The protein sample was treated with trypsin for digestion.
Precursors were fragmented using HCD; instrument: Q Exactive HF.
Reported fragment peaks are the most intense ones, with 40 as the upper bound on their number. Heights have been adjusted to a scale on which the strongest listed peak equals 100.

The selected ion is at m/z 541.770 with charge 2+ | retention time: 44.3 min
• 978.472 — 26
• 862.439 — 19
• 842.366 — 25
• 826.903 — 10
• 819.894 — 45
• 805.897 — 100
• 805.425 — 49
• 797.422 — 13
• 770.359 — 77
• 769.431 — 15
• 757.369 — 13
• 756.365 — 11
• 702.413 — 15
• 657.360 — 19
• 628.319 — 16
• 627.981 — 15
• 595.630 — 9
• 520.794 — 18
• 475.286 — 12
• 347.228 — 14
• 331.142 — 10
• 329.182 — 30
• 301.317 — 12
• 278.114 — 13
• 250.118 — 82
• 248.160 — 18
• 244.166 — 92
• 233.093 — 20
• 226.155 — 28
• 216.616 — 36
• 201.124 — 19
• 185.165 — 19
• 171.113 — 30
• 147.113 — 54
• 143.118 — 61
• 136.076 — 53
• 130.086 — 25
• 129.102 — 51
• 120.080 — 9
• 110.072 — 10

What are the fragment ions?
* 147.113 = y1
* 248.160 = y2
* 347.228 = y3
* 475.286 = y4
* 702.413 = y6
* 805.425 = y7
* 278.114 = b2
* 129.102 = y1-H2O
* 130.086 = y1-NH3
* 250.118 = a2
* 329.182 = QVT internal
* 331.142 = CNI internal
* 136.076 = imm Y

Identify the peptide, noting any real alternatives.
NYCNIQVTK
Conf.: 99%

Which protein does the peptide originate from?
Coatomer subunit delta (Arcn1, Q5XJY5), residues 477 to 485.